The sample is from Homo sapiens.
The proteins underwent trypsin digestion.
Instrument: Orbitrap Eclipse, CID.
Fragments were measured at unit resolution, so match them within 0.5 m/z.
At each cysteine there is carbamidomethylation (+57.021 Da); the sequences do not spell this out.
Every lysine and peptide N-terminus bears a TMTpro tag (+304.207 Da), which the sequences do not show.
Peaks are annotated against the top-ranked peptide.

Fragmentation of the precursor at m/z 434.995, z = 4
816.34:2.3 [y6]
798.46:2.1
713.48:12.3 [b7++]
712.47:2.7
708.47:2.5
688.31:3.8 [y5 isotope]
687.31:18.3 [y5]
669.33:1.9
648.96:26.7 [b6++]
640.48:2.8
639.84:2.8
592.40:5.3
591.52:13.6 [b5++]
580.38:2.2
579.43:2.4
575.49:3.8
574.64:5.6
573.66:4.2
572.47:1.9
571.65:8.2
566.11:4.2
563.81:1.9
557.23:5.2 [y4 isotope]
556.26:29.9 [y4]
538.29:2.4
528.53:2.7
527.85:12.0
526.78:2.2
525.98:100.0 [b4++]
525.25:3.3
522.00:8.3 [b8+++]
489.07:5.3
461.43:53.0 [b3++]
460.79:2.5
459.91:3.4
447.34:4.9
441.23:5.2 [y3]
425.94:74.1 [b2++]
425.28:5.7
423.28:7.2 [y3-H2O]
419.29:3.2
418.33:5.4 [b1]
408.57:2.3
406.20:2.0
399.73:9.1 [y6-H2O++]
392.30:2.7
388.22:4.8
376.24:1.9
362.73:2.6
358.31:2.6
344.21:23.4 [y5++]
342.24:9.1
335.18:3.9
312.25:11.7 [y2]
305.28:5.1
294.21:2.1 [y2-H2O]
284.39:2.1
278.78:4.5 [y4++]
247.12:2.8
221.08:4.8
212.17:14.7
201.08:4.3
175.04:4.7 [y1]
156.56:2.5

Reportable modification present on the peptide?
Modifications to report: none.

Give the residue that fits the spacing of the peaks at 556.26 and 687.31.
The two peaks differ by 131.05; this matches methionine (M), residue mass 131.04.

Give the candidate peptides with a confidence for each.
{"LKAEMDEHR": "almost certain"}

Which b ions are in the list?
b1, b2, b3, b4, b5, b6, b7 and b8.

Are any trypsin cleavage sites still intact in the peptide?
The chain stayed uncut after K2, which makes 1.

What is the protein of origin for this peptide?
Serine/threonine-protein kinase TAO1 (TAOK1, Q7L7X3), residues 485 to 493; the same sequence is also encoded elsewhere (other genes: 1).

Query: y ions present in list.
y1, y2, y3, y4, y5 and y6.